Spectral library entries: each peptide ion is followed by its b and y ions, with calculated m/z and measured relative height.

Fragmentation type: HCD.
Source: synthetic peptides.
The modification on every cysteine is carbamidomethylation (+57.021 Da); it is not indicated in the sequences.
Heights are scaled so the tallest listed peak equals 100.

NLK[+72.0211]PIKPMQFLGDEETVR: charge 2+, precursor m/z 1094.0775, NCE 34
(1421.673,100) y12,(1759.905,45) y15,(428.250,33) b3
(175.119,23) y1,(1549.768,17) y13,(633.320,16) y5
(228.134,12) b2,(880.456,11) y15++,(1065.521,8) y9
(775.388,7) y13++,(805.369,7) y7,(375.235,6) y3
(918.453,5) y8,(504.278,5) y4

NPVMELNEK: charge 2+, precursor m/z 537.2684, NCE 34
(763.365,100) y6,(632.325,54) y5,(503.282,50) y4
(862.434,34) y7,(390.198,28) y3,(311.171,24) b3
(480.247,23) y8++,(212.103,16) b2,(147.113,12) y1
(276.155,10) y2,(959.487,5) y8,(571.254,2) b5
(684.339,2) b6,(442.212,1) b4

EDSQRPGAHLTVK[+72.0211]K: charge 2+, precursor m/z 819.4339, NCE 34
(347.229,100) y2,(596.789,43) b11++,(1291.639,41) b12
(746.381,37) b13++,(489.723,34) b9++,(697.399,34) y12++
(547.345,25) y4,(978.439,25) b9,(1091.523,24) b10
(616.269,23) b5,(546.265,22) b10++,(446.297,21) y3
(1022.599,19) y9,(646.323,19) b12++,(1192.571,17) b11
(841.380,16) b8,(660.429,10) y5,(147.113,8) y1
(1491.755,8) b13,(754.913,6) y13++,(797.488,6) y6
(1178.700,3) y10,(770.343,2) b7,(245.077,2) b2
(589.854,2) y10++,(868.525,1) y7,(511.803,1) y9++
(653.883,1) y11++,(460.167,1) b4,(925.547,1) y8
(1393.791,1) y12,(713.321,1) b6,(332.109,1) b3

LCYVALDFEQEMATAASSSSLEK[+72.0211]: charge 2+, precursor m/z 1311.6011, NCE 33
(880.426,100) y8,(809.389,87) y7,(1052.511,71) y10
(951.463,67) y9,(1123.548,61) y11,(722.357,60) y6
(635.325,53) y5,(1254.588,46) y12,(348.177,35) y2
(548.293,34) y4,(1383.631,25) y13,(1640.732,24) y15
(461.261,20) y3,(1511.689,20) y14,(562.278,16) y11++
(1787.800,15) y16

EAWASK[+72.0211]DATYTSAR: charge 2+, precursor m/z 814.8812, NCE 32
(1171.559,100) y10,(884.411,80) y8,(175.119,71) y1
(1242.596,70) y11,(769.384,48) y7,(1084.527,37) y9
(434.236,32) y4,(387.166,31) b3,(698.347,31) y6
(597.299,27) y5,(458.203,21) b4,(333.188,20) y3
(201.087,16) b2,(246.156,6) y2,(714.841,6) y12++
(1428.675,5) y12,(545.235,4) b5,(745.352,3) b6
(542.767,3) y9++,(586.283,1) y10++,(621.802,1) y11++
(1032.463,1) b9,(750.360,1) y13++,(1296.574,1) b11